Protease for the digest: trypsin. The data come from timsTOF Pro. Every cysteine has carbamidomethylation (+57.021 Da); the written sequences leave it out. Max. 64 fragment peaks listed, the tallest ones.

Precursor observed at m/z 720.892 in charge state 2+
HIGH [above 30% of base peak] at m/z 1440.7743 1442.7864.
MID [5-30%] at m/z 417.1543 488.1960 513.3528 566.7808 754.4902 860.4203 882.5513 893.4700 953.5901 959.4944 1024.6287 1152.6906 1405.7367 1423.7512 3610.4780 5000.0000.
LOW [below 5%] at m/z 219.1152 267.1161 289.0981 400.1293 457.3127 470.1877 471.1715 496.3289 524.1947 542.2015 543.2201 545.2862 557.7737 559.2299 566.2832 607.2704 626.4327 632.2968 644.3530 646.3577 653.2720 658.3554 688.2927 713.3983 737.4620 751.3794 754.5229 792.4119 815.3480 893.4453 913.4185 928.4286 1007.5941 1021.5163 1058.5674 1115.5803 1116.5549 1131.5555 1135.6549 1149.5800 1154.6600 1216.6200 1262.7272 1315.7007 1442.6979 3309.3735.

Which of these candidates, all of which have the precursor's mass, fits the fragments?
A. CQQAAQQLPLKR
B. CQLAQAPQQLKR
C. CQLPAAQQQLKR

A fits best.

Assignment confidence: 0.99
Matched peaks: y4 513.3528 | y5 626.4327 | y6 754.4902 | y7 882.5513 | y8 953.5901 | y9 1024.6287 | y10 1152.6906 | b2 289.0981 | b3 417.1543 | b4 488.1960 | b5 559.2299 | b7 815.3480 | b8 928.4286 | y4-NH3 496.3289 | y6-NH3 737.4620 | y9-NH3 1007.5941 | y10-NH3 1135.6549 | b3-NH3 400.1293 | b4-H2O 470.1877 | b4-NH3 471.1715 | b5-NH3 542.2015 | precursor 1440.7743